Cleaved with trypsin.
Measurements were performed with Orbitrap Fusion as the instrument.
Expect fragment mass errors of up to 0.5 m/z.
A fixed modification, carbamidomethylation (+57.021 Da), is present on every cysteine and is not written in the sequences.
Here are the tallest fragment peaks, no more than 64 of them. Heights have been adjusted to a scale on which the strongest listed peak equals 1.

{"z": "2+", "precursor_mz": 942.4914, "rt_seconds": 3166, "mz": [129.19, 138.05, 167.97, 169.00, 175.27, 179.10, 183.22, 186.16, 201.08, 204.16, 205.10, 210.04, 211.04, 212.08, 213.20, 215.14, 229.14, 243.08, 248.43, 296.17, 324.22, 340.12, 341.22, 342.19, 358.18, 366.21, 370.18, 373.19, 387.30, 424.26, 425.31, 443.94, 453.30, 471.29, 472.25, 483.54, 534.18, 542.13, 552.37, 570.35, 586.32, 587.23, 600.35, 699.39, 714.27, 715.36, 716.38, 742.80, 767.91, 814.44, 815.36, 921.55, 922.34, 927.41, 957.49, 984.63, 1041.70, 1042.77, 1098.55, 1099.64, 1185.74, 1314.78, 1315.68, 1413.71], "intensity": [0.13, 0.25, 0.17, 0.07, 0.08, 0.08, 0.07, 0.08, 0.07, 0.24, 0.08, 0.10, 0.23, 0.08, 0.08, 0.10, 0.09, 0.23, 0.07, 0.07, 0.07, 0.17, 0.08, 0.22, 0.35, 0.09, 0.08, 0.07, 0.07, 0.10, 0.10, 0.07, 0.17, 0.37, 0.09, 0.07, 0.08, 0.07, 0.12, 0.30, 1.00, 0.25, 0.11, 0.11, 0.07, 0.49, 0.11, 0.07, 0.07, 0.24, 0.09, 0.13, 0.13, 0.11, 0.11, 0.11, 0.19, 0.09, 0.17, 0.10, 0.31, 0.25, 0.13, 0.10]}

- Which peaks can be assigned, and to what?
  * 175.27 = y1
* 215.14 = a2
* 243.08 = b2
* 373.19 = y3
* 600.35 = y5
* 699.39 = y6
* 715.36 = b6
* 716.38 = b6 isotope
* 814.44 = y7
* 815.36 = y7 isotope
* 927.41 = y8
* 957.49 = b8
* 1041.70 = y9
* 1042.77 = y9 isotope
* 1185.74 = b10

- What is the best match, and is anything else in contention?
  {"EICVRGQNLDVVQTPR": "98%"}